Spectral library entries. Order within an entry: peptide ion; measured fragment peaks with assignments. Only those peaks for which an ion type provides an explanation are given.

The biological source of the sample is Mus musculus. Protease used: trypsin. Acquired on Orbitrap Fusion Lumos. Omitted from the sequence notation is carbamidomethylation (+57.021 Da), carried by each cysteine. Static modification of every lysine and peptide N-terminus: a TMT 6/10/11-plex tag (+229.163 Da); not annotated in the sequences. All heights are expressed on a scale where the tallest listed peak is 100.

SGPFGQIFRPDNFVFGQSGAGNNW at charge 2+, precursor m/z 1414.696
120.081 : 26 immonium F | 159.092 : 19 immonium W | 186.088 : 13 internal GAG | 198.088 : 6 internal SGA-H2O | 205.098 : 10 y1 | 216.098 : 10 internal SGA |
230.171 : 100 intact tag | 243.109 : 5 internal AGN | 255.109 : 8 internal GQS-H2O | 273.120 : 10 internal GQS | 289.208 : 31 a1 | 302.114 : 12 y2-NH3 |
302.150 : 5 internal GPF | 317.203 : 45 b1 | 319.141 : 10 y2 | 327.131 : 25 internal PDN | 333.157 : 6 internal FGQ | 346.230 : 15 a2 |
356.214 : 5 b2-H2O | 361.188 : 5 internal NFV | 374.225 : 42 b2 | 416.157 : 6 y3-NH3 | 430.209 : 6 internal PFGQ | 471.278 : 5 b3 |
474.200 : 14 internal PDNF | 590.351 : 37 a4 | 618.346 : 24 b4 | 675.368 : 20 b5 | 773.406 : 9 b12^2 | 773.907 : 11 b12^2 13C |
775.432 : 27 a6 | 803.427 : 76 b6 | 846.941 : 11 b13^2 | 888.516 : 12 a7 | 896.473 : 9 b14^2 | 916.511 : 32 b7 |
1035.584 : 5 a8 | 1062.550 : 6 b17^2 | 1063.051 : 10 b17^2 13C | 1063.576 : 17 b8 | 1202.653 : 26 b9-NH3 | 1219.681 : 6 b9 |
1431.760 : 21 b11
ID confidence: 99%